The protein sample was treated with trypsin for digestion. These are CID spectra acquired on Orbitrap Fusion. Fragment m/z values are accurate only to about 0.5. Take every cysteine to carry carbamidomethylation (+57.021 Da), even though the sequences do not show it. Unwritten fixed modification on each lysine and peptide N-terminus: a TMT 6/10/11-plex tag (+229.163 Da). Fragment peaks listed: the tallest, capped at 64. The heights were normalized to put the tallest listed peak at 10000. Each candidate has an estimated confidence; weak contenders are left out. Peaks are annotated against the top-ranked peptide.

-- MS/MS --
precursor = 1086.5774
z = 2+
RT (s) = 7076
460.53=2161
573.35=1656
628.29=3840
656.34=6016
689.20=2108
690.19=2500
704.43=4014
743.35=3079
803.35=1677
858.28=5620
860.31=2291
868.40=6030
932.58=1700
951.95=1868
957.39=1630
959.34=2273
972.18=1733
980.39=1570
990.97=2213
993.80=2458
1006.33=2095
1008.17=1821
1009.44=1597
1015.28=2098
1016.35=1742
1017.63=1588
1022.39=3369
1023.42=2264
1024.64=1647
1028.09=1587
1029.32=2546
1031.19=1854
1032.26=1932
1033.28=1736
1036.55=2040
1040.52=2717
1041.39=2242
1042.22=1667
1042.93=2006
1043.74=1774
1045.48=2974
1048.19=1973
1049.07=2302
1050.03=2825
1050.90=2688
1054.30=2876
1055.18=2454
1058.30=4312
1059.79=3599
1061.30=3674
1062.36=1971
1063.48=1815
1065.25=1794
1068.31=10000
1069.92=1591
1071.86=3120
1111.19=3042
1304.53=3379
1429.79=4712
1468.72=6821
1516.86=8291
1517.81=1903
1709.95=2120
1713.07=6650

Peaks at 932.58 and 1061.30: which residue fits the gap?
The peaks are 128.72 apart, matching glutamate (E) with residue mass 129.04.

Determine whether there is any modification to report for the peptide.
No, none to report.

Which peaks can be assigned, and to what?
y4 (704.43), y6 +LD (932.58), y7 +E (1061.30), y9 +QD (1304.53), y11 +PD (1516.86), y13 +PV (1713.07), b4 (656.34), b6 +PD (868.40), b11 (1468.72), b13 +QL (1709.95), a4 (628.29), y7 iso1 (1062.36), y11 iso1 (1517.81)

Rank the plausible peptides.
TEPVPDQDELDQLSK - 99%

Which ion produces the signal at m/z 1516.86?
That peak, m/z 1516.86, is y11: the last 11 residues (PDQDELDQLSK), charge 1+.

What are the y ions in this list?
y4, y6, y7, y9, y11 and y13.